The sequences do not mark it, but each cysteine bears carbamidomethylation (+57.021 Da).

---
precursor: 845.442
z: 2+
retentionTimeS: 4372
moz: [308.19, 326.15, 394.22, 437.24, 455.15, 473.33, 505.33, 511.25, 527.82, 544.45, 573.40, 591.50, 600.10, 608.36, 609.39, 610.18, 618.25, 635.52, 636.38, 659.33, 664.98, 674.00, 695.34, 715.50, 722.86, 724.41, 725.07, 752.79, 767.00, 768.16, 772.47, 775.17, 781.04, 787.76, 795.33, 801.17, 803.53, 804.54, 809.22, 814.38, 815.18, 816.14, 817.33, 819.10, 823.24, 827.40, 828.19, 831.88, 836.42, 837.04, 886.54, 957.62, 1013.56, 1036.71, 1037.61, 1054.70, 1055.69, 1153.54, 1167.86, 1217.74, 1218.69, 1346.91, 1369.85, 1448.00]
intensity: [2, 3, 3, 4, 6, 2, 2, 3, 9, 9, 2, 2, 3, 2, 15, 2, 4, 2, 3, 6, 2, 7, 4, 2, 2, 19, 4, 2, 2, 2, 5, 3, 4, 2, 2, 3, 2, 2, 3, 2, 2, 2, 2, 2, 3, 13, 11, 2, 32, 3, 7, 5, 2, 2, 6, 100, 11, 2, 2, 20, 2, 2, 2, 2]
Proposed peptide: EITEYPANLDQLKR, 0.99
Modified residues: none | Molecular formula: C74H120N20O25 | Explained intensity: 72% | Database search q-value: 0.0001 | Source protein: Adenylosuccinate synthetase (purA, P65884) | Protein's organism: Staphylococcus aureus | Stretches of unproven order: Q11-R14
Annotated peaks: 544.45 y4; 659.33 y5; 772.47 y6; 886.54 y7; 957.62 y8; 1054.70 y9; 527.82 y9++; 1217.74 y10; 609.39 y10++; 1346.91 y11; 674.00 y11++; 724.41 y12++; 781.04 y13++; 473.33 b4; 636.38 b5; 1036.71 y9-H2O; 1037.61 y9-NH3; 326.15 b3-H2O; 455.15 b4-H2O; 618.25 b5-H2O; 1013.56 b9-H2O; 608.36 a5; 836.42 precursor-H2O++; 1055.69 y9 isotope; 1218.69 y10 isotope

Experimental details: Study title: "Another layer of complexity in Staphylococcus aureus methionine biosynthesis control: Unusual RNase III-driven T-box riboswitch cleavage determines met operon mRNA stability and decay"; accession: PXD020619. The biological material was derived from Staphylococcus aureus subsp. aureus str. Newman. For digestion, trypsin was used. Precursor fragmentation: CID. Fragment m/z values are accurate only to about 0.5.